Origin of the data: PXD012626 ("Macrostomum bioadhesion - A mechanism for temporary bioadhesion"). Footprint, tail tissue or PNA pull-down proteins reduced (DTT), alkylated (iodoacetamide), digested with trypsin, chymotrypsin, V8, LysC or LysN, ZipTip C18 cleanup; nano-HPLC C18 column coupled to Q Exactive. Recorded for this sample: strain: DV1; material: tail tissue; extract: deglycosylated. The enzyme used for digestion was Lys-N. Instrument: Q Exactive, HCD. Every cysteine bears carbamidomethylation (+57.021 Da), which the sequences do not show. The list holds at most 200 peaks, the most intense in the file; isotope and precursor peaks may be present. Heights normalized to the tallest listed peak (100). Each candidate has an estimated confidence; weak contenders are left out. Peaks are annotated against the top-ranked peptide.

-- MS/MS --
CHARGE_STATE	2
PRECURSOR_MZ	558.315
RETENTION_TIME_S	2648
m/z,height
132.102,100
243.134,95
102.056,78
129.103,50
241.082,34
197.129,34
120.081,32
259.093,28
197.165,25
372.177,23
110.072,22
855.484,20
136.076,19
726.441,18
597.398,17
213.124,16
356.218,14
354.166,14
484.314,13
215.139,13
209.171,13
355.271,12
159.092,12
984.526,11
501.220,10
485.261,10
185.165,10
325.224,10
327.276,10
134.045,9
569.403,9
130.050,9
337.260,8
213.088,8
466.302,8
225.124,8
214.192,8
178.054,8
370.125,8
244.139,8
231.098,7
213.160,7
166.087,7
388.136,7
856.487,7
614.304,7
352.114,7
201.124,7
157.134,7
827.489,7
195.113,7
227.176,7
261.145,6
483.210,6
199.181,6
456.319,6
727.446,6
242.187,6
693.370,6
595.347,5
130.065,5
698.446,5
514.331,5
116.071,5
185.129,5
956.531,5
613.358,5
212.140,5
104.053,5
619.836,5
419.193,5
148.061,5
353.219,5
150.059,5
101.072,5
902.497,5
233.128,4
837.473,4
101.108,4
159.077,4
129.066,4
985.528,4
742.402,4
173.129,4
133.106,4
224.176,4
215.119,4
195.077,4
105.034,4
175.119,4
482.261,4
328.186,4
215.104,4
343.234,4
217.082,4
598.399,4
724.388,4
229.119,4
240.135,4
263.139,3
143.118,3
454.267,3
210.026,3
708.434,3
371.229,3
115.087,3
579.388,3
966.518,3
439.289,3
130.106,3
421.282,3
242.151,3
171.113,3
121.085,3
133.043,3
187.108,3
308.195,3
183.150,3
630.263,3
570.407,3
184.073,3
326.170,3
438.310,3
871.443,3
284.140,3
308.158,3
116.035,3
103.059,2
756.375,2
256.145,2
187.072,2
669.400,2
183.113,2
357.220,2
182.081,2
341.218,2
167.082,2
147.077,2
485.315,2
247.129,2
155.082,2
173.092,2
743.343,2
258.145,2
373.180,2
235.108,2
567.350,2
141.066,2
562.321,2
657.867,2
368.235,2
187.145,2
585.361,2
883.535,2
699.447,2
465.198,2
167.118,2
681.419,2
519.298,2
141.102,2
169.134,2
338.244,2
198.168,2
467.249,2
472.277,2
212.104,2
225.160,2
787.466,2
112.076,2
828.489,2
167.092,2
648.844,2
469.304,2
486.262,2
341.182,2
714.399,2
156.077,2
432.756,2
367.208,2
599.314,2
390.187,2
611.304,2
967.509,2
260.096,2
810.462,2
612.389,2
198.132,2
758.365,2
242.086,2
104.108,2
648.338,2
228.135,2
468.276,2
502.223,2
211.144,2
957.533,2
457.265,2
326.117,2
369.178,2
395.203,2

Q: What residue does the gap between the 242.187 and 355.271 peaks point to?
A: Here the gap is 113.084, a match for leucine or isoleucine (L/I) with its residue mass of 113.084.

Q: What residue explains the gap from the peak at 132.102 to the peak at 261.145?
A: Observed difference: 129.043. Matching residue: glutamate (E). Residue mass: 129.043.

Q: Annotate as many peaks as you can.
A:
132.102 y1+
261.145 y2+
390.187 y3+
242.187 b2+
355.271 b3+
484.314 b4+
597.398 b5+
726.441 b6+
855.484 b7+
984.526 b8+
243.134 y2-H2O+
372.177 y3-H2O+
501.220 y4-H2O+
614.304 y5-H2O+
743.343 y6-H2O+
224.176 b2-H2O+
225.160 b2-NH3+
337.260 b3-H2O+
338.244 b3-NH3+
466.302 b4-H2O+
579.388 b5-H2O+
708.434 b6-H2O+
837.473 b7-H2O+
966.518 b8-H2O+
967.509 b8-NH3+
101.108 a1+
214.192 a2+
327.276 a3+
456.319 a4+
569.403 a5+
698.446 a6+
827.489 a7+
956.531 a8+
356.218 internal-ILE
370.125 internal-EEE-H2O
388.136 internal-EEE
469.304 internal-ILEL
485.261 internal-LELE
102.056 E immonium
103.059 E immonium 13C
133.106 y1+ 13C
244.139 y2-H2O+ 13C
357.220 internal-ILE 13C
373.180 y3-H2O+ 13C
485.315 b4+ 13C
486.262 internal-LELE 13C
502.223 y4-H2O+ 13C
570.407 a5+ 13C
598.399 b5+ 13C
699.447 a6+ 13C
727.446 b6+ 13C
828.489 a7+ 13C
856.487 b7+ 13C
957.533 a8+ 13C
985.528 b8+ 13C

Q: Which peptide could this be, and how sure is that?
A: KILELEEEL
Posterior probability: 99%

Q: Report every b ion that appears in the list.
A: b2, b3, b4, b5, b6, b7 and b8.

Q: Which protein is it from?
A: WD_REPEATS_REGION domain-containing protein (A0A1I8I8G6), residues 1328 to 1336 (other genes whose proteins hold it: 10).

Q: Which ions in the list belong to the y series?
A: y1, y2 and y3.

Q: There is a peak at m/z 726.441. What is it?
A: m/z 726.441 is labelled b6+, which refers to the first 6 residues (KILELE), charge 1+.